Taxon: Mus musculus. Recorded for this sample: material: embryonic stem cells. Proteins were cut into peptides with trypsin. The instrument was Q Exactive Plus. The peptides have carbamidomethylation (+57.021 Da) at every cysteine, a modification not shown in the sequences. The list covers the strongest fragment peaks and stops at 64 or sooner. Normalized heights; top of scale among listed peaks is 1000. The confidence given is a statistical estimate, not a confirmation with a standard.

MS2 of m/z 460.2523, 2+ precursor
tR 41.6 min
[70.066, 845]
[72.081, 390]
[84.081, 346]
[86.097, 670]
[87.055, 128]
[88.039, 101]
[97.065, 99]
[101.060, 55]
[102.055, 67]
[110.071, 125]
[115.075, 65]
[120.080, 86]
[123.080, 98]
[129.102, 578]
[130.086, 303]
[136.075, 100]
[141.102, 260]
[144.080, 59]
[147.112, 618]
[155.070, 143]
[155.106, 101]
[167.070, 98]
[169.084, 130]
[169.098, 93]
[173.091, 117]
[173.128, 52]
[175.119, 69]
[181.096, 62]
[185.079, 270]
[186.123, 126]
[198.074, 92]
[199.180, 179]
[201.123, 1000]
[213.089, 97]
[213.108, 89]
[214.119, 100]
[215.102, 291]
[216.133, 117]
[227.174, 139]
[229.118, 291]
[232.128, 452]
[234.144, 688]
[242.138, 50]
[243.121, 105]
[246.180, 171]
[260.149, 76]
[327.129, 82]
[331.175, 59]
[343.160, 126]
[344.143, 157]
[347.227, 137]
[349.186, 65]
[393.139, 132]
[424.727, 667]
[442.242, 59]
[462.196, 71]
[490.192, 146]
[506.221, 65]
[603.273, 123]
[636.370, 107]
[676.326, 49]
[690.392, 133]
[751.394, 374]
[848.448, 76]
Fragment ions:
  72.08 immonium V
  84.08 immonium K-NH3
  86.10 immonium L/I
  102.06 immonium E
  129.10 y1-H2O
  130.09 y1-NH3
  147.11 y1
  173.13 a2
  186.12 y2-H2O
  201.12 b2
  490.19 b4
  603.27 b5
Call: TVCELLGK
Confidence: 60%
Alternative assignments: APDNYIVK, probability 15%; anything else, probability 25%
More than one sequence is compatible with the scan.
Observed mass: 918.490 Da